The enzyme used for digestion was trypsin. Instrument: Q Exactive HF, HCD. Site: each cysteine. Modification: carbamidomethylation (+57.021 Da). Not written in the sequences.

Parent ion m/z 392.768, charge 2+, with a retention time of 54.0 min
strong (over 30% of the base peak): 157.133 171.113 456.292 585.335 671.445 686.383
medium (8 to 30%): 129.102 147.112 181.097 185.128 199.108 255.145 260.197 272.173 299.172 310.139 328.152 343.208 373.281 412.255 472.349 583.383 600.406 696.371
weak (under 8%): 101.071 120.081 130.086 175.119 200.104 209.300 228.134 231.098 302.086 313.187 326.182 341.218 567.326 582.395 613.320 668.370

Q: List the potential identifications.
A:
- IAQVILK | 98%

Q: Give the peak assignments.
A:
* 671.445 = y6
* 157.133 = a2
* 600.406 = y5
* 299.172 = internal-AQV
* 185.128 = b2
* 260.197 = y2
* 583.383 = y5-17
* 373.281 = y3
* 412.255 = b4
* 472.349 = y4
* 147.112 = y1
* 129.102 = y1-18
* 341.218 = internal-QVI
* 313.187 = b3
* 130.086 = y1-17
* 101.071 = Imm-Q

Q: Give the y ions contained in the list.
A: y1, y2, y3, y4, y5 and y6.

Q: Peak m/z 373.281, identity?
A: Identity of m/z 373.281: y3 - the last 3 residues (ILK), charge 1+.

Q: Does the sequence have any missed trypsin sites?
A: No, none.

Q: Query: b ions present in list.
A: b2, b3 and b4.